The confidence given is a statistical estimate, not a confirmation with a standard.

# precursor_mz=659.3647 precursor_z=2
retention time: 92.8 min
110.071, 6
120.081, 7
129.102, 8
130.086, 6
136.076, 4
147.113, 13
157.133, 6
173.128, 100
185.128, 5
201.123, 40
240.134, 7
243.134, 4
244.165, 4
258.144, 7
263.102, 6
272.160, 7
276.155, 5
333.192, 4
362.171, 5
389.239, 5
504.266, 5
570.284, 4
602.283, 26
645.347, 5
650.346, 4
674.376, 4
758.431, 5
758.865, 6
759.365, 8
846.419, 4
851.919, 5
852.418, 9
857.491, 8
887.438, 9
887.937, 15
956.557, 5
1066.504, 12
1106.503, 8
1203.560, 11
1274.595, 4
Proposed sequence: FDVVYHLLSPK
Probability correct: 0.99
Chemical formula: C64H96N14O16
Calculated monoisotopic mass: 1316.7129 Da
Precursor mass error: +1.5 ppm
Bond coverage: 5 of 10
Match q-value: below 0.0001
Measured neutral mass: 1316.715 Da
Residues the ladder does not order: F1-D2, Y5-S9
What each peak is:
110.071, 6 H immonium
120.081, 7 F immonium
129.102, 8 y1-H2O
130.086, 6 y1-NH3
136.076, 4 Y immonium
147.113, 13 y1
157.133, 6 ?
173.128, 100 ?
185.128, 5 ?
201.123, 40 ?
240.134, 7 ?
243.134, 4 ?
244.165, 4 y2
258.144, 7 ?
263.102, 6 b2
272.160, 7 ?
276.155, 5 ?
333.192, 4 ?
362.171, 5 b3
389.239, 5 ?
504.266, 5 ?
570.284, 4 ?
602.283, 26 ?
645.347, 5 ?
650.346, 4 ?
674.376, 4 ?
758.431, 5 ?
758.865, 6 ?
759.365, 8 ?
846.419, 4 ?
851.919, 5 ?
852.418, 9 ?
857.491, 8 y7
887.438, 9 ?
887.937, 15 ?
956.557, 5 y8
1066.504, 12 ?
1106.503, 8 ?
1203.560, 11 ?
1274.595, 4 ?
Likely interfering peptide: SLASVIEAHGYGDAVDLEK (3+, m/z 658.66): b2 at 201.123, b3 at 272.160, y2 at 276.155, y3 at 389.239, y4 at 504.266, y6 at 674.376, y8 at 846.419, y10 at 1066.504, y11 at 1203.560, y12 at 1274.595

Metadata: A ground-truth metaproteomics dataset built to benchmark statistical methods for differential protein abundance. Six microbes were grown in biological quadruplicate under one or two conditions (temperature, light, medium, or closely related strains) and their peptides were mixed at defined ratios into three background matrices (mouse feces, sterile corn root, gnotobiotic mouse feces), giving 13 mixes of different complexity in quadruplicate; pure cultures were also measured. Proteins were proteolysed with trypsin. Peptides were fragmented with HCD and the spectra were recorded on Orbitrap Exploris 480.